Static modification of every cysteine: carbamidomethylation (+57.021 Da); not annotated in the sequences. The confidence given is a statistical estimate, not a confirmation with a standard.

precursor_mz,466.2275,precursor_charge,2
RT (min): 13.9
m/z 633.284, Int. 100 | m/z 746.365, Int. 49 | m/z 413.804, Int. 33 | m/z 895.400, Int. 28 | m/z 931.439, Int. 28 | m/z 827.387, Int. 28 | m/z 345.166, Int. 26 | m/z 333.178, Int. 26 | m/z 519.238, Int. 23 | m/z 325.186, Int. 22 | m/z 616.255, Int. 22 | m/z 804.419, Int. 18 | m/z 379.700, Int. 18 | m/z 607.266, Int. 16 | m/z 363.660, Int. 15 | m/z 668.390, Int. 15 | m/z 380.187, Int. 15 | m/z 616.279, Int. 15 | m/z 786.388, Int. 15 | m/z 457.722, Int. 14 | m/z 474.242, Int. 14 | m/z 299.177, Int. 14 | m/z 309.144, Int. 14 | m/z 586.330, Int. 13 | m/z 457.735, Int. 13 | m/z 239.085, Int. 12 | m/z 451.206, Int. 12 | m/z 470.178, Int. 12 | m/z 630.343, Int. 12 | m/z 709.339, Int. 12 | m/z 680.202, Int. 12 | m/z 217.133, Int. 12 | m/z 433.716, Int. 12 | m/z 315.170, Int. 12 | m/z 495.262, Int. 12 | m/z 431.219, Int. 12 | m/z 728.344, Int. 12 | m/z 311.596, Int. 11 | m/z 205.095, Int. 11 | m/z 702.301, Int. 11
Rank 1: NALNADEGK 99%
Modified residues: none
Theoretical neutral mass: 930.4407 Da
Precursor error: -0.2 ppm
Bonds covered: 4 of 8
Source protein: Carboxy-terminal processing protease (CCNA_03548, A0A0H3CF90)
Protein positions: 385-393
Species: Caulobacter vibrioides
Observed mass: 930.440 Da
Residues the ladder does not order: N1-A2, A5-D6, E7-K9
Annotation: 333.178 y3, 519.238 y5, 633.284 y6, 746.365 y7, 299.177 b3, 315.170 y3-H2O, 616.255 y6-NH3, 728.344 y7-H2O, 457.722 precursor-NH3++

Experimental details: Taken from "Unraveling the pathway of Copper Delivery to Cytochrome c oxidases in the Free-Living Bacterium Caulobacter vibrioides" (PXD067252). The sample comes from Caulobacter vibrioides NA1000. The protease used was trypsin. The instrument used was timsTOF Pro.